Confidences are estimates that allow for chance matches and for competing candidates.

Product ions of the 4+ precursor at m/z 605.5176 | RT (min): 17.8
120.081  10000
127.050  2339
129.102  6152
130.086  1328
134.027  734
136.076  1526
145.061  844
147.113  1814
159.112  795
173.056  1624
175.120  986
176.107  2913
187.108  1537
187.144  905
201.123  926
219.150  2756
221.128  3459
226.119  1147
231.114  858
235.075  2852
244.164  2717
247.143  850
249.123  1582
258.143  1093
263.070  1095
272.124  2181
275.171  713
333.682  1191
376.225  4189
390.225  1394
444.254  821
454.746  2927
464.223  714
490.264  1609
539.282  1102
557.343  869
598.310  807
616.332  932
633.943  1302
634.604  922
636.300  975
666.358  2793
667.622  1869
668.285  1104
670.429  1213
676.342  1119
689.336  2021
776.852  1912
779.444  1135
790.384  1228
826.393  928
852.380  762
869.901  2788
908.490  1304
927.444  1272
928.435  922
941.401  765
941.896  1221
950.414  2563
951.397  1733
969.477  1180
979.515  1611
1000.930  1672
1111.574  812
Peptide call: GDVFTC[+58.0055]S[+27.9949]VM[+15.9949]HEALHNHYTQK (less likely)
Neutral mass: 2418.041 Da
Ion assignments: {"y1+": 147.113, "y2+": 275.171, "y4+": 539.282, "y5+": 676.342, "y5+++": 226.119, "y6+": 790.384, "y7+": 927.444, "y7++": 464.223, "y9+": 1111.574, "y11++": 689.336, "y14++": 869.901, "y15++": 950.414, "y15+++": 633.943, "y16++": 1000.930, "y16+++": 667.622, "b2+": 173.056, "b3+": 272.124, "y1-H2O+": 129.102, "y1-NH3+": 130.086, "y2-NH3+": 258.143, "y15-H2O++": 941.401, "y15-NH3++": 941.896, "a2+": 145.061, "int. VF-CO": 219.150, "int. FT-CO": 221.128, "int. FT-H2O": 231.114, "int. TC[+58.0055]-CO": 235.075, "int. VF": 247.143, "int. FT": 249.123, "int. TC[+58.0055]": 263.070, "immonium F": 120.081, "immonium Y": 136.076}

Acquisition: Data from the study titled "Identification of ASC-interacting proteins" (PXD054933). The sample analysed here came from Mus musculus. Enzyme: trypsin. Acquired on Q Exactive HF with HCD.